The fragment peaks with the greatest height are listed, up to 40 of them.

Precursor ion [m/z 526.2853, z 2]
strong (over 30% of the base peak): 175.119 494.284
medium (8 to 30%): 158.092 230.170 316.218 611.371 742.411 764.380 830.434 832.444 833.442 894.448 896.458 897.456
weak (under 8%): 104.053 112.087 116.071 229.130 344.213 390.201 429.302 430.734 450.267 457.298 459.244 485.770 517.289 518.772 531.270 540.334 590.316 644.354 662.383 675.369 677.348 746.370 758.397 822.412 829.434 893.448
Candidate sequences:
- (tmt)-NLM(ox)AMAR	probable, 95%
Modified residues: a TMT 6/10/11-plex tag on the N-terminus and oxidation on M3
Elemental formula: C40[13C]4H79N12[15N]O12S2
Intensity explained: 64%
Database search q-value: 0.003
Source protein: Synaptic vesicle membrane protein VAT-1 homolog (Vat1, Q3MIE4)
Residues: 308-314
Residues whose order the peaks leave open: M3-A4, M5-A6
Explained peaks:
imm. M: 104.053
imm. R-17: 112.087
y1-17: 158.092
y1: 175.119
y2-17: 229.130
tag ion: 230.170
a1: 316.218
b1: 344.213
a2: 429.302
b2: 457.298
precursor-64(2+): 494.284
y5-64: 531.270
b3-64: 540.334
b4-64: 611.371
y6-64: 644.354
b4: 675.369
b5-64: 742.411

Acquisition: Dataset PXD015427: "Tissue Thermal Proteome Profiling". Sample organism: Rattus norvegicus. The protein sample was treated with trypsin for digestion. How were the spectra acquired? On Q Exactive, using HCD.